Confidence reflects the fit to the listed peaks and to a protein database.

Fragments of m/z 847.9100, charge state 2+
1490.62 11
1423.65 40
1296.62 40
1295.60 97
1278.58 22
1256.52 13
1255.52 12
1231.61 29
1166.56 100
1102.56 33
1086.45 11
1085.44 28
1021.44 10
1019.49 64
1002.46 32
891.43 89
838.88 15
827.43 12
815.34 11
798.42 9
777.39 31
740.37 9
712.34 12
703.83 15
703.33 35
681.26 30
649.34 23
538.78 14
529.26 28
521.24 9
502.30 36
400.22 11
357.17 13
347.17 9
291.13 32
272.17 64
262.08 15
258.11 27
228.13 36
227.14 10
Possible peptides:
* TAVQEFQNQM(ox)NQLK (prob. 0.99)
Modified residues: oxidation on M10
Formula: C71H115N21O25S
Explained intensity: 70%
Bond coverage: 8 of 13
Protein match: Torsin-1A-interacting protein 1 (TOR1AIP1, Q5JTV8)
Location: 363-376
Protein's organism: Homo sapiens
Fragment matches: 502.30 = y4, 649.34 = y5, 777.39 = y6, 891.43 = y7, 1019.49 = y8, 1166.56 = y9, 1295.60 = y10, 1423.65 = y11, 712.34 = y11++, 400.22 = b4, 529.26 = b5, 827.43 = y7-CH4SO, 1002.46 = y8-NH3, 1102.56 = y9-CH4SO, 1231.61 = y10-CH4SO, 1278.58 = y10-NH3, 703.33 = y11-H2O++, 703.83 = y11-NH3++, 228.13 = internal VQ, 258.11 = internal QE, 262.08 = internal M(ox)N, 357.17 = internal VQE

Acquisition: In terms of species, the sample is from Homo sapiens. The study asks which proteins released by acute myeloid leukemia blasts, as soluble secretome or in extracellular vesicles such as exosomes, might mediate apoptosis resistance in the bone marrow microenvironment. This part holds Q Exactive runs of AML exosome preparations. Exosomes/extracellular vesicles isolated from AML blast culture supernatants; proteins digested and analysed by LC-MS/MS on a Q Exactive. Recorded for this sample: material: exosomes (extracellular vesicles) from AML blasts; clinical group: acute myeloid leukemia; method: LC-MS/MS, Q Exactive. The experiment used HCD for fragmentation.